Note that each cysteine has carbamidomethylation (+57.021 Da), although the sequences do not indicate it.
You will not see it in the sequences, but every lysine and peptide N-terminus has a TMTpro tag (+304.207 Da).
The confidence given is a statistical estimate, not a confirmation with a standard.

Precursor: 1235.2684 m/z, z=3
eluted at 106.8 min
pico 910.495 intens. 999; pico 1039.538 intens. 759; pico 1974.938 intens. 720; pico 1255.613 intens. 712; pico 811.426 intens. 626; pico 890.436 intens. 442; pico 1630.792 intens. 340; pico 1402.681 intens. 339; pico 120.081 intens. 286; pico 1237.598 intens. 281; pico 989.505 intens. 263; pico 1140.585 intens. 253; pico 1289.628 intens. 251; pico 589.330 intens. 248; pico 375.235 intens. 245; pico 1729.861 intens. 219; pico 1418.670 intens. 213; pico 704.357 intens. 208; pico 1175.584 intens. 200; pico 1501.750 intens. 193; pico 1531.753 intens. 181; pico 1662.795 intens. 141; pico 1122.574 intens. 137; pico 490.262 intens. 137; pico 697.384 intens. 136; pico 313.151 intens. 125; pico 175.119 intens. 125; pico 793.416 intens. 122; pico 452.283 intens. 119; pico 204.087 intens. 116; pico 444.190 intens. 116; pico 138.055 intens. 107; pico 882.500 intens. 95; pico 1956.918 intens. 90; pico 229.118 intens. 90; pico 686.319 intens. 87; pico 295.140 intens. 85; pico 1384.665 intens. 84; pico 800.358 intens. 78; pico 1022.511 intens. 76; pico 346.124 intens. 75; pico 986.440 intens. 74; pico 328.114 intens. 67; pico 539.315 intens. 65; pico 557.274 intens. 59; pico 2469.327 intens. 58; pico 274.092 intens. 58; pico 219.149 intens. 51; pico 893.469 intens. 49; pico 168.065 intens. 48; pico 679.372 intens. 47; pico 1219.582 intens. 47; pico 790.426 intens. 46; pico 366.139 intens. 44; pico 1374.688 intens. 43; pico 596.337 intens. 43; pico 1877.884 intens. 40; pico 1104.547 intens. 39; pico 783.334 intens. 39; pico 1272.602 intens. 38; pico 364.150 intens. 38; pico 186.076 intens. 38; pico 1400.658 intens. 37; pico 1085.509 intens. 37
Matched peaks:
120.081	immonium F
175.119	y1
229.118	int VE
295.140	int PSQ-H2O
313.151	int PSQ
328.114	int ETD-H2O
346.124	int ETD
364.150	int TDF
375.235	y3
444.190	int PSQM
452.283	b1
490.262	y4
539.315	b2
557.274	int PSQML
589.330	y5
596.337	b3
679.372	b4-H2O
686.319	int PSQMLE
697.384	b4
704.357	y6
793.416	b5-H2O
811.426	b5
882.500	a6
890.436	y7
893.469	b6-NH3
910.495	b6
989.505	y8
1022.511	b7-NH3
1039.538	b7
1122.574	b8-H2O
1140.585	b8
1175.584	y9
1237.598	b9-H2O
1255.613	b9
1272.602	y10-NH3
1289.628	y10
1374.688	a10
1384.665	b10-H2O
1400.658	y11-H2O
1402.681	b10
1418.670	y11
1501.750	b11
1531.753	y12
1630.792	b12
1662.795	y13
1729.861	b13
1877.884	y15
1956.918	y16-H2O
1974.938	y16
Best match: FSGTNVETDFVEVPSQMLENWVWDVDSLR, probability 99%
Monoisotopic mass: 3702.7837 Da
Mass error: -0.1 ppm
Explained intensity: 92%
Protein: Neurolysin, mitochondrial (Nln, P42676)
Location: 515-543
Taxon: Rattus norvegicus
Precursor neutral mass: 3702.783 Da
Order not fixed by the main ion series: S15-Q16, S27-L28

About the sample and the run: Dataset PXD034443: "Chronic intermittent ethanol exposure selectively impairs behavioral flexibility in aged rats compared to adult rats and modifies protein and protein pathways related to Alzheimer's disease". Organism(s): Rattus norvegicus. Conditions of this sample: material: hippocampus; time: young adult (8 weeks old at start); tmt mix: ethanol gavage and water gavage rats; fraction: 24. Digested with trypsin. The data come from Q Exactive HF.